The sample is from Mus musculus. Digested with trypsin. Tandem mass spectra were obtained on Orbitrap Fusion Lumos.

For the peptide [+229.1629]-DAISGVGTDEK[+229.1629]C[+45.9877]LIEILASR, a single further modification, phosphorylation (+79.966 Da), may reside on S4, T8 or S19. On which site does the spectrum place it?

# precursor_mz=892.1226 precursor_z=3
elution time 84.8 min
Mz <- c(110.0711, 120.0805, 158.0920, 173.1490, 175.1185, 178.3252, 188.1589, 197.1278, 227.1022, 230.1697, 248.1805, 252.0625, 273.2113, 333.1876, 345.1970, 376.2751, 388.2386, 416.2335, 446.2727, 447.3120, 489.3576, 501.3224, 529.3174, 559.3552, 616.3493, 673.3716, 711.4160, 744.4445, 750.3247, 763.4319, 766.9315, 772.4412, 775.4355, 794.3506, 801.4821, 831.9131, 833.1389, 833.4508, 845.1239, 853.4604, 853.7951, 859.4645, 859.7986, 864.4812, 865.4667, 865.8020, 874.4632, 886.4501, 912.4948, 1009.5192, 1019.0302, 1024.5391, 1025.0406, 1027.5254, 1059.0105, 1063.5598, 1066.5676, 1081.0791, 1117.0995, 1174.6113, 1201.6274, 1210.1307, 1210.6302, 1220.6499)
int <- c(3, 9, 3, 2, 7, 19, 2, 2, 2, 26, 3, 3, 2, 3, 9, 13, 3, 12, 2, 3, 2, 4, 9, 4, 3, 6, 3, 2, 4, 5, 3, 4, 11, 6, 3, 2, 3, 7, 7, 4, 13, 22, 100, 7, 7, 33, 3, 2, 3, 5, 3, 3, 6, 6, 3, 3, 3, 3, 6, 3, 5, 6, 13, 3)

A fit to b4 at 616.3493, b5 at 673.3716 and b6 at 772.4412 is obtained with T8 and not with S4. For y3 at 333.1876, y5 at 559.3552 and y11 2+ at 775.4355, T8 gives a match and placement on S19 gives none. Assigned site T8: [+229.1629]-DAISGVGT[+79.9663]DEK[+229.1629]C[+45.9877]LIEILASR.

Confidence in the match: almost certain
Fragment assignments:
230.1697 tag ion
859.4645 p-H3PO4 3+
416.2335 b2
775.4355 y11 2+
345.1970 b1
529.3174 b3
175.1185 y1
1027.5254 b9-H3PO4
673.3716 b5
1201.6274 b19-H3PO4 2+
1009.5192 b15-H3PO4 2+
772.4412 b6
559.3552 y5
501.3224 a3
333.1876 y3
1063.5598 y9
616.3493 b4
388.2386 a2
801.4821 y7
874.4632 y13-H3PO4 2+
912.4948 b8-H3PO4
1024.5391 y17-H3PO4 2+
1081.0791 y18-H3PO4 2+
158.0920 y1-NH3
831.9131 b12-H3PO4 2+
744.4445 a6
886.4501 p-NH3 3+
446.2727 y4